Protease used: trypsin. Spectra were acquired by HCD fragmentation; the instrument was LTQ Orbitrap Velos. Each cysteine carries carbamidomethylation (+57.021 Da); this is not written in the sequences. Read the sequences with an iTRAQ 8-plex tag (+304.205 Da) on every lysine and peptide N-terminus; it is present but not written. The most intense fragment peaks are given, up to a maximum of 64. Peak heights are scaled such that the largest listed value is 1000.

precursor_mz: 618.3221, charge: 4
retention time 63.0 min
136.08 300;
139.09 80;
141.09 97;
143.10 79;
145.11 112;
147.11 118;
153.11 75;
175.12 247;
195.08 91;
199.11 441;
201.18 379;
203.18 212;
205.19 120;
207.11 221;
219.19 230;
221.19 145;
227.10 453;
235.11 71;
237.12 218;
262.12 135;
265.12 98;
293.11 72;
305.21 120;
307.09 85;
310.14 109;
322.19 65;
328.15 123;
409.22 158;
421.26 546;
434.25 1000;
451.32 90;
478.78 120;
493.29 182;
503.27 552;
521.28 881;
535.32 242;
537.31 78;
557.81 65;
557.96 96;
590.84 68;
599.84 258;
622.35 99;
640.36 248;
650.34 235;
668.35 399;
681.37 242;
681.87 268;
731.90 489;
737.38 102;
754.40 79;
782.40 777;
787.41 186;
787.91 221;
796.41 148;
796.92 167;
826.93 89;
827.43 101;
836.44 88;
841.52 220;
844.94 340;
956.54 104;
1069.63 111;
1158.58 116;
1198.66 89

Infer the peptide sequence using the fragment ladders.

The precursor appears at m/z 618.3221 with charge 4+; its neutral mass is 2469.259 Da.

The y series is read from the C-terminus and starts from water plus a proton (19.018):
y1 175.12: +156.10 = R
y2 322.19: +147.07 = F
y3 409.22: +87.03 = S
y4 841.52: +432.30 = K(+304.21)
y5 956.54: +115.02 = D
y6 1069.63: +113.09 = L/I
y7 1198.66: +129.03 = E
From the last y ion up to MH+: 1271.61 = an unresolved gap

Reading from the N-terminal end, the b series starts at a proton (1.007):
b1 434.25: +433.24 = E with the terminal +304.21
b2 521.28: +87.03 = S
b3 668.35: +147.07 = F
b4 782.40: +114.05 = N

Joining the ladders at b 782.40 and y 1198.66: 490.21 = an unresolved gap

The steps fix ESFN[gap 490.21]ELDKSFR, where a mass stands for residues that they leave open. L stands for leucine or isoleucine, which have the same mass.

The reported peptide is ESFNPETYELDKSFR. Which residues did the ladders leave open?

490.21 Da is PETY, whose residues add up to 490.206.
The peptide's calculated mass is 2469.264 Da.

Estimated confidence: 99%
Peaks accounted for:
* 175.12 = y1+
* 322.19 = y2+
* 409.22 = y3+
* 841.52 = y4+
* 421.26 = y4++
* 956.54 = y5+
* 478.78 = y5++
* 1069.63 = y6+
* 535.32 = y6++
* 1198.66 = y7+
* 599.84 = y7++
* 681.37 = y8++
* 731.90 = y9++
* 796.41 = y10++
* 844.94 = y11++
* 434.25 = b1+
* 521.28 = b2+
* 668.35 = b3+
* 782.40 = b4+
* 590.84 = y7-H2O++
* 787.41 = y10-H2O++
* 787.91 = y10-NH3++
* 836.44 = y11-NH3++
* 503.27 = b2-H2O+
* 650.34 = b3-H2O+
* 493.29 = a2+
* 640.36 = a3+
* 754.40 = a4+
* 199.11 = int PE-CO
* 207.11 = int SF-CO
* 227.10 = int PE
* 235.11 = int SF
* 237.12 = int TY-CO
* 262.12 = int FN
* 265.12 = int TY
* 293.11 = int YE
* 310.14 = int PET-H2O
* 328.15 = int PET
* 136.08 = imm Y
* 305.21 = intact tag
* 681.87 = y8++ iso1
* 796.92 = y10++ iso1